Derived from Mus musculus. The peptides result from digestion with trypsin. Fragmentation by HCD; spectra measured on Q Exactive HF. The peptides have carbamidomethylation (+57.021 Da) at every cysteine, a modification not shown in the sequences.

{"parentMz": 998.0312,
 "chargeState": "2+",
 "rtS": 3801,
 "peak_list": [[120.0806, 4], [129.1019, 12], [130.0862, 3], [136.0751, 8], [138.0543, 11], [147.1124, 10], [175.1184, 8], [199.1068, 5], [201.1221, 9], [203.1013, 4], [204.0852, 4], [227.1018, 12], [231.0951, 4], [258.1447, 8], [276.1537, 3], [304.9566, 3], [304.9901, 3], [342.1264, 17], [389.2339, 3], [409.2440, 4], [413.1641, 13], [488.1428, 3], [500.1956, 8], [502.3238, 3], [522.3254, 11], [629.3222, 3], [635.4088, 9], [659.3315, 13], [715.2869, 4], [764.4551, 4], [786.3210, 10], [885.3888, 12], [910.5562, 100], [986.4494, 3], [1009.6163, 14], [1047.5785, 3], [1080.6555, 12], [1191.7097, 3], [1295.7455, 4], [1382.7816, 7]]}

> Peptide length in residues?
It has 19 residues.

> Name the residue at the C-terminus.
K, that is, lysine.

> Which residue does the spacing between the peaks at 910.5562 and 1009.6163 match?
The match is valine (V): gap 99.0601, residue mass 99.0684.

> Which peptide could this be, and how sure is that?
VTPEDASSQAVPPTLLIEK (confidence 0.99)

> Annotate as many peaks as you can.
y(1) (147.1124); y(2) (276.1537); y(3) (389.2339); y(4) (502.3238); y(8) (910.5562); y(9) (1009.6163); y(10) (1080.6555); y(12) (1295.7455); y(13) (1382.7816); b(2) (201.1221); b(10) (986.4494); y(1)-H2O (129.1019); y(1)-NH3 (130.0862); y(2)-H2O (258.1447); y(11)-NH3 (1191.7097); int(TP) (199.1068); int(PE) (227.1018); int(PED) (342.1264); int(PPTL) (409.2440); int(PEDA) (413.1641); int(PEDAS) (500.1956); int(PPTLL) (522.3254); int(PPTLLI) (635.4088)

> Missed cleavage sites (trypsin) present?
Zero.

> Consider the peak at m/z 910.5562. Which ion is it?
m/z 910.5562 is labelled y(8), which refers to the last 8 residues (PPTLLIEK), charge 1+.